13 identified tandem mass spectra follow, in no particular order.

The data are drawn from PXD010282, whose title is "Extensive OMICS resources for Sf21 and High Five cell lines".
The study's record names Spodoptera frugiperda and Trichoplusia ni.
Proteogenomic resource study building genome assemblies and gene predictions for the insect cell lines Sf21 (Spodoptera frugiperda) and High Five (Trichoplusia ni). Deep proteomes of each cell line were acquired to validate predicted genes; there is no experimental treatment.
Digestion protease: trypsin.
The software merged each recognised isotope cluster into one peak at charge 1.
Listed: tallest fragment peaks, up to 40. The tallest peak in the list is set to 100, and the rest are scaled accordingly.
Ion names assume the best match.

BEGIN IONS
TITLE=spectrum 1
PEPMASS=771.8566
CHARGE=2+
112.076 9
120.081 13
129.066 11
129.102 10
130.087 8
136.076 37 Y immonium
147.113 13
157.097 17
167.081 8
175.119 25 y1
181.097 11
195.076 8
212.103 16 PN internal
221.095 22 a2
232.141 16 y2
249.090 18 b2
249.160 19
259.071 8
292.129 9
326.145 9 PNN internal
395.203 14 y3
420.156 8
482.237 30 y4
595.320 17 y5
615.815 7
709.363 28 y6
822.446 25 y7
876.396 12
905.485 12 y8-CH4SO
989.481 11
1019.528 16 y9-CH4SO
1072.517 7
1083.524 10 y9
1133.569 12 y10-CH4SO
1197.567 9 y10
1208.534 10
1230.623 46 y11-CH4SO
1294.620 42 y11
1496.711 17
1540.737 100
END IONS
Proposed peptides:
1. M(+15.99)TPNNM(+15.99)LNLSYGR, probability 99%
Modified residues: oxidation on M1 and oxidation on M6; Molecular formula: C63H103N19O22S2; Share of listed intensity explained: 56%; Bonds covered: 10 of 12; Measured neutral mass: 1541.699 Da; Order not shown by the fragments: M1-T2, N5-M6

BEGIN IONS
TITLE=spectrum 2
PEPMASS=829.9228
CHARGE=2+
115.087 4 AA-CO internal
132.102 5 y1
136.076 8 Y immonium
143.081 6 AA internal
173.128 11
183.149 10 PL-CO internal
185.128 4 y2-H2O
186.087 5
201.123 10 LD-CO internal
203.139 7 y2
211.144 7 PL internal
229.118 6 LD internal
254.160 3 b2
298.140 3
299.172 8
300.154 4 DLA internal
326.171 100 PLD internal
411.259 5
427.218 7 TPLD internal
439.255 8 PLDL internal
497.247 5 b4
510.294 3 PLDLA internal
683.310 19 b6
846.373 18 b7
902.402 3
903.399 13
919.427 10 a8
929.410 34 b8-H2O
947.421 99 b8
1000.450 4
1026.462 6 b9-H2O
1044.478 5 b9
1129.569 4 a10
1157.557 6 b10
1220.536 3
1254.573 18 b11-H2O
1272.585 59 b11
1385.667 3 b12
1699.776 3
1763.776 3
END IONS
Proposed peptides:
1. RPQDADYTPLDLAAL, probability 99%
Modified residues: none; Molecular formula: C73H115N19O25; Share of listed intensity explained: 89%; Bonds covered: 11 of 14; Measured neutral mass: 1657.831 Da; Order not shown by the fragments: R1-P2, Q3-D4, A5-D6

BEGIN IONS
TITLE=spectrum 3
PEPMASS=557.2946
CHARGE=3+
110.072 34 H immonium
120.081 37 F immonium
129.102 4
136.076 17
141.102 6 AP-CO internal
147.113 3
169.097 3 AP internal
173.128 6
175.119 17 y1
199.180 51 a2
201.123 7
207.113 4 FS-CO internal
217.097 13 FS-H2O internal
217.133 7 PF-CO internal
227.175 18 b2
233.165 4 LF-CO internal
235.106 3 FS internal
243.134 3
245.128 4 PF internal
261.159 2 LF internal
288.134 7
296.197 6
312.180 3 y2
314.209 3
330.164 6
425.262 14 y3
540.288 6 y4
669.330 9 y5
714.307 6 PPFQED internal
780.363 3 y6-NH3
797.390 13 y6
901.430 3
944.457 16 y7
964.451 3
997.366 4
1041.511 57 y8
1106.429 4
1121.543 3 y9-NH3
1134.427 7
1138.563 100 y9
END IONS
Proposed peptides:
1. LLFSAPPFQEDLHR, probability 95%
Modified residues: none; Molecular formula: C78H116N20O21; Share of listed intensity explained: 84%; Bonds covered: 10 of 13; Measured neutral mass: 1668.862 Da; Order not shown by the fragments: F3-A5

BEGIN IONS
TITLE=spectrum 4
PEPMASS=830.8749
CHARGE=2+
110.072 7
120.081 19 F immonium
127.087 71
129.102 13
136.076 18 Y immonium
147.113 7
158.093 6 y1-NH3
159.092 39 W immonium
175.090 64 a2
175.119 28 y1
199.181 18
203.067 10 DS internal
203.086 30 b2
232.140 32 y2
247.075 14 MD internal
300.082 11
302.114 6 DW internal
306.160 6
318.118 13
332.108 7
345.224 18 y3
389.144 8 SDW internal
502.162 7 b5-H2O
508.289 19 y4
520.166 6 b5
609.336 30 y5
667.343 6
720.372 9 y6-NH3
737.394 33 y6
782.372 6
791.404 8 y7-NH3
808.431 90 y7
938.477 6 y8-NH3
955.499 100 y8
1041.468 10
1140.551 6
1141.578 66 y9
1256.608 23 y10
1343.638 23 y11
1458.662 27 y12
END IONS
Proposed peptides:
1. AMDSDWFAQTYLGR, probability 99%
Modified residues: none; Molecular formula: C74H105N19O23S; Share of listed intensity explained: 80%; Bonds covered: 12 of 13; Measured neutral mass: 1659.735 Da; Order not shown by the fragments: A1-M2

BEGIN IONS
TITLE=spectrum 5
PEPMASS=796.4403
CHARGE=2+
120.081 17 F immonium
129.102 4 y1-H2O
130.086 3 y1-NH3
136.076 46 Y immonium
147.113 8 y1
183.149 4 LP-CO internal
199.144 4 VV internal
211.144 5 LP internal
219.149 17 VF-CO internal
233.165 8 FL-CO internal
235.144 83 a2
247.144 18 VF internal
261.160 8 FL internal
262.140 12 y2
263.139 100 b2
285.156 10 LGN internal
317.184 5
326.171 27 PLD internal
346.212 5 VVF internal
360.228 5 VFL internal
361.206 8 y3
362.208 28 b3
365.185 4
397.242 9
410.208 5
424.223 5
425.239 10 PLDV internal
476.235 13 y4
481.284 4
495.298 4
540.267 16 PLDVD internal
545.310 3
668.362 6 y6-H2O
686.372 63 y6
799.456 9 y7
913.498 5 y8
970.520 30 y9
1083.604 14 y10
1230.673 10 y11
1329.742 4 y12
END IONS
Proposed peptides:
1. YVVFLGNLPLDVDK, probability 99%
Modified residues: none; Molecular formula: C76H118N16O21; Share of listed intensity explained: 94%; Bonds covered: 11 of 13; Measured neutral mass: 1590.866 Da; Order not shown by the fragments: Y1-V2, P9-L10

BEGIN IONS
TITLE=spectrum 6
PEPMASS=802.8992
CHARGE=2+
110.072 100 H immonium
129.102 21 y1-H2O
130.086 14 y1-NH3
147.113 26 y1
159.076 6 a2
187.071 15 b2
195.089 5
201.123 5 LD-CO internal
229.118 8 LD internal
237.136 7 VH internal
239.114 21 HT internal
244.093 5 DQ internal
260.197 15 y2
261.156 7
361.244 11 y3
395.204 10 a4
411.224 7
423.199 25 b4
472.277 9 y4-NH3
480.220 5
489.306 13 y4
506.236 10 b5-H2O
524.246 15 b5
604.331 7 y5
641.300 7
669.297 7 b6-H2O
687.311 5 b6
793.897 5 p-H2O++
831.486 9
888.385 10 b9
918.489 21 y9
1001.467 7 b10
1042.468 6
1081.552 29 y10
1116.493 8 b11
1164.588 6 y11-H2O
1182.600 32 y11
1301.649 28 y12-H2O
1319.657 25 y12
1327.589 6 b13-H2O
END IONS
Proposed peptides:
1. DAVHTYSGGLDQTLK, probability 99%
Modified residues: none; Molecular formula: C69H109N19O25; Share of listed intensity explained: 92%; Bonds covered: 11 of 14; Measured neutral mass: 1603.784 Da; Order not shown by the fragments: D1-A2, S7-G9

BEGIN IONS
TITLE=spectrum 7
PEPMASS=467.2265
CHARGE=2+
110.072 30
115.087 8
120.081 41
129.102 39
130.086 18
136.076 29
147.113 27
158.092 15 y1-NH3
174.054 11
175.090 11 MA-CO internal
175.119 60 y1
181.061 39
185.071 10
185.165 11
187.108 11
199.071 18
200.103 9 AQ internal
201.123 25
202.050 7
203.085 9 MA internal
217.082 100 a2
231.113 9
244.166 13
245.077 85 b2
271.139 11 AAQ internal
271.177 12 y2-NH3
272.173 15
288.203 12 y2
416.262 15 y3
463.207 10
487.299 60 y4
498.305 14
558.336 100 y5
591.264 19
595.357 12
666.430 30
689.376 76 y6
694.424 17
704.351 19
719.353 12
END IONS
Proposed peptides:
1. DEMAAQLR, probability 99%
Modified residues: none; Molecular formula: C37H64N12O14S; Share of listed intensity explained: 54%; Bonds covered: 6 of 7; Measured neutral mass: 932.438 Da; Order not shown by the fragments: D1-E2

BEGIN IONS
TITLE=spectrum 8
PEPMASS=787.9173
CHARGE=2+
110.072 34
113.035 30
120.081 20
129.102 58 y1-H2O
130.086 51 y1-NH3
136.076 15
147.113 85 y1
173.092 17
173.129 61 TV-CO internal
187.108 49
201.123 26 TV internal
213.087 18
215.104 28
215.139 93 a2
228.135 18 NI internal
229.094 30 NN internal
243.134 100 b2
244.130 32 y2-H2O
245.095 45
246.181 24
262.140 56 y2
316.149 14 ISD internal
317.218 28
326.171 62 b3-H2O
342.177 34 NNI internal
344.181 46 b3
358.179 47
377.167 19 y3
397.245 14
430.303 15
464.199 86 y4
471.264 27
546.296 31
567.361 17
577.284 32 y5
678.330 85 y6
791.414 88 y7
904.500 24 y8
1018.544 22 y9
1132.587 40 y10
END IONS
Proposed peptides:
1. LETVNNIITISDDK, probability 99%
Modified residues: none; Molecular formula: C67H115N17O26; Share of listed intensity explained: 72%; Bonds covered: 12 of 13; Measured neutral mass: 1573.820 Da; Order not shown by the fragments: L1-E2

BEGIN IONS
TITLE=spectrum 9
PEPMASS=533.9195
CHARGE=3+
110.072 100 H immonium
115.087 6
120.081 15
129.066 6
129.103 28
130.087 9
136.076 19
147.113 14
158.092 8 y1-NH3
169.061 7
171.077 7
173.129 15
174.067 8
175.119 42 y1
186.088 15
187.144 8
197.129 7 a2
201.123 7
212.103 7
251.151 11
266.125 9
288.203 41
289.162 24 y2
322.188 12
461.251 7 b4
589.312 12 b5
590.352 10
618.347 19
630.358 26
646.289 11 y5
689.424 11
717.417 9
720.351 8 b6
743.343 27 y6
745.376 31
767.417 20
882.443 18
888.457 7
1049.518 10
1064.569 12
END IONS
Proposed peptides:
1. (-17.03)-QIVHQMHPNQDNR, probability 99%
Modified residues: cyclisation to pyroglutamate on the N-terminus; Molecular formula: C66H102N24O21S; Share of listed intensity explained: 37%; Bonds covered: 7 of 12; Measured neutral mass: 1598.737 Da; Order not shown by the fragments: Q1-H4, N9-D11

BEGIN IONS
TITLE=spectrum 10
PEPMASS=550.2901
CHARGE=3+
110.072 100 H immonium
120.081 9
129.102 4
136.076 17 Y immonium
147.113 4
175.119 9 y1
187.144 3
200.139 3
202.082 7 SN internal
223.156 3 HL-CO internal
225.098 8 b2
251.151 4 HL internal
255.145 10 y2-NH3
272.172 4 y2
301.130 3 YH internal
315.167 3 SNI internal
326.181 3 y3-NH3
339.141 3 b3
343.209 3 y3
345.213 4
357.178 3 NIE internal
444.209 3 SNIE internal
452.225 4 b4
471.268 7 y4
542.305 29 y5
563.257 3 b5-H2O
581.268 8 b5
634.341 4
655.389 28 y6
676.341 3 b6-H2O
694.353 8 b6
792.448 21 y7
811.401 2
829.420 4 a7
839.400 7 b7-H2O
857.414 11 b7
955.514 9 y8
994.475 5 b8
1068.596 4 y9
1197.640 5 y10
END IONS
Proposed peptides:
1. HSNIELYHLAQAPR, probability 99%
Modified residues: none; Molecular formula: C73H113N23O21; Share of listed intensity explained: 91%; Bonds covered: 12 of 13; Measured neutral mass: 1647.848 Da; Order not shown by the fragments: H1-S2

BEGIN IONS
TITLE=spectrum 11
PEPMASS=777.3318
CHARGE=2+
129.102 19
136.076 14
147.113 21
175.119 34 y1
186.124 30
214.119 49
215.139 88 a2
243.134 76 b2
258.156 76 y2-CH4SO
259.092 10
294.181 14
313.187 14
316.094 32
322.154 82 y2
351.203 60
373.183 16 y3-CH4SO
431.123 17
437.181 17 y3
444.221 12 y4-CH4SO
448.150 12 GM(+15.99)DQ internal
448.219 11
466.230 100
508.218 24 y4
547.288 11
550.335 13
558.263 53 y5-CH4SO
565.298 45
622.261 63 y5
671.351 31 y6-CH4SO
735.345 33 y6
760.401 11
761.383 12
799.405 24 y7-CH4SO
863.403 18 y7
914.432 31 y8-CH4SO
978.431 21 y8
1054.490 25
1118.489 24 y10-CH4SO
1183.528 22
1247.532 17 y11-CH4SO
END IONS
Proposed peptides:
1. IEEGM(+15.99)DQINADM(+15.99)R, probability 99%
Modified residues: oxidation on M5 and oxidation on M12; Molecular formula: C60H100N18O26S2; Share of listed intensity explained: 59%; Bonds covered: 9 of 12; Measured neutral mass: 1552.649 Da; Order not shown by the fragments: I1-E2, E3-M5

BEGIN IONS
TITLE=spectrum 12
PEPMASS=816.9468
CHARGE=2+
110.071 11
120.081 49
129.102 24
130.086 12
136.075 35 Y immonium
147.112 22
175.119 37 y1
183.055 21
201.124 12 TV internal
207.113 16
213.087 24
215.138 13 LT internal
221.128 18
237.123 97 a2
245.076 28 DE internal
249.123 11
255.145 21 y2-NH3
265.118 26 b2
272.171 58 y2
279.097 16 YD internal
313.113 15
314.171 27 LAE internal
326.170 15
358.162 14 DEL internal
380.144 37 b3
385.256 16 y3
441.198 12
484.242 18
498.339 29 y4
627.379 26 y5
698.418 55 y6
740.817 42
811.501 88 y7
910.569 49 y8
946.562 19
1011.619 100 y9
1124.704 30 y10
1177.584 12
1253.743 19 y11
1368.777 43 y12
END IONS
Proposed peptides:
1. TYDELTVLAELLPR, probability 99%
Modified residues: none; Molecular formula: C74H121N17O24; Share of listed intensity explained: 72%; Bonds covered: 12 of 13; Measured neutral mass: 1631.879 Da; Order not shown by the fragments: T1-Y2

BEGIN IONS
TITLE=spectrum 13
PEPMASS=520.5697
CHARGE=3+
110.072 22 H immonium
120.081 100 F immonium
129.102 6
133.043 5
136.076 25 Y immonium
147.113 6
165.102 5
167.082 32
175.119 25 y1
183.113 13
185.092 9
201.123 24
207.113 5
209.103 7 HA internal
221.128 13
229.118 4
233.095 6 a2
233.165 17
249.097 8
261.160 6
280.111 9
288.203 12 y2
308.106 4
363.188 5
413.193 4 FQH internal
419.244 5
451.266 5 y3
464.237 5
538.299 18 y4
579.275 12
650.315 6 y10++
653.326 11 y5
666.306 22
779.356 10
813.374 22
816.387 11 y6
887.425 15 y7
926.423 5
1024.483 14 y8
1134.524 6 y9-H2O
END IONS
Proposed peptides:
1. EMFQHAYDSYLR, probability 99%
Modified residues: none; Molecular formula: C70H98N18O21S; Share of listed intensity explained: 53%; Bonds covered: 9 of 11; Measured neutral mass: 1558.687 Da; Order not shown by the fragments: E1-M2, F3-Q4